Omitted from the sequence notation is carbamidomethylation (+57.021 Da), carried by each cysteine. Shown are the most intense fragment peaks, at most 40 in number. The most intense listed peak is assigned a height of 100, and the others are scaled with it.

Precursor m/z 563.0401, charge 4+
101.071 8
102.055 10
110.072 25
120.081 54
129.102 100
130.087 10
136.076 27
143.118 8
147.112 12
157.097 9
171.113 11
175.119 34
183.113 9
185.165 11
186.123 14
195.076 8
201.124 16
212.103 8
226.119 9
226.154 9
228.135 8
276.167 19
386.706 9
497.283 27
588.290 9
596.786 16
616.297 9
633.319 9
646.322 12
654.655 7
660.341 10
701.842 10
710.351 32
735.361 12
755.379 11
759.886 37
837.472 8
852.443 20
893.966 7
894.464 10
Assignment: LGVEM[+15.9949]GKVQVYQEPNRETR (very high)
Molecular formula: C95H157N29O32S; Matched intensity: 39%; Protein's organism: Homo sapiens
Peak assignments: 175.119: y1, 276.167: y2, 386.706: y6++, 596.786: y9++, 646.322: y10++, 710.351: y11++, 759.886: y12++, 852.443: y14++, 171.113: b2, 755.379: y6-NH3, 701.842: y11-NH3++, 143.118: a2, 101.071: immonium Q, 102.055: immonium E, 136.076: immonium Y

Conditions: Species sampled: Homo sapiens. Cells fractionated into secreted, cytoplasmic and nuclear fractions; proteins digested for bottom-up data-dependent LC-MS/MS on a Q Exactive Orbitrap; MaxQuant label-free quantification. Conditions of this sample: material: primary fibroblasts; treatment: untreated control; extract: cytoplasmic fraction; method: LC-MS/MS data-dependent, Q Exactive, label-free. Protease for the digest: trypsin. Fragmentation | HCD.